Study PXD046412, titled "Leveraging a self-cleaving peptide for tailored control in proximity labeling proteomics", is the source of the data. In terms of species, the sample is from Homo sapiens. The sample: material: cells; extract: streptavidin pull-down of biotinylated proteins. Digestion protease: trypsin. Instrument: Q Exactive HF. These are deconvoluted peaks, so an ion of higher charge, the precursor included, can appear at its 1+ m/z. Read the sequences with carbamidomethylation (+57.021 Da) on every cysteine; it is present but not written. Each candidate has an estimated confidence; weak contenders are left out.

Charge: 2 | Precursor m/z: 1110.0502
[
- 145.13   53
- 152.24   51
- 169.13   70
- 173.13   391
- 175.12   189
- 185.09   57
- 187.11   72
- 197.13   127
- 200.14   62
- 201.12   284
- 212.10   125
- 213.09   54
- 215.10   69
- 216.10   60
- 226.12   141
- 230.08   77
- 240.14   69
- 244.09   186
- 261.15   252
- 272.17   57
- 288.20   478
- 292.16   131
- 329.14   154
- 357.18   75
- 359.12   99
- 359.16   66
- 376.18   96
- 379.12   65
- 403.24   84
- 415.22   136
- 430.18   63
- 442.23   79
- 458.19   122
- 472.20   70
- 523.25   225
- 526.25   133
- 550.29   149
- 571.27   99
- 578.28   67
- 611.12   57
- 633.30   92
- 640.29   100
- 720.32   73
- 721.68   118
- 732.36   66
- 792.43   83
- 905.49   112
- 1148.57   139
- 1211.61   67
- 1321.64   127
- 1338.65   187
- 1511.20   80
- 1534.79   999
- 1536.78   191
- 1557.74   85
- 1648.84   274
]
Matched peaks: [(175.12, "y1 +R"), (288.20, "y2 +L"), (550.29, "y4 +FD"), (792.43, "y6 +LE"), (905.49, "y7 +I"), (1338.65, "y10 +W(+3.99)NE"), (1534.79, "y12 +PV"), (1648.84, "y13 +N"), (215.10, "b2 +VD"), (329.14, "b3 +N"), (458.19, "b4 +E"), (571.27, "b5 +L"), (1321.64, "y10-NH3"), (187.11, "a2"), (169.13, "internal PV-CO"), (197.13, "internal PV"), (212.10, "internal NP"), (216.10, "internal NE-CO"), (230.08, "internal DN"), (244.09, "internal NE"), (357.18, "internal NEL"), (376.18, "internal FDL"), (472.20, "internal DNEL")]
Peptide candidates:
#1 VDNELNPVW(+3.99)NEILEFDLR - 85%
#2 something else - 15%
Calculated mass: 2218.0906 Da
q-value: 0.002
Species: Homo sapiens
Observed mass: 2218.086 Da
Order not fixed by the main ion series: V1-D2, P7-V8, W9-E11, L13-E14, F15-D16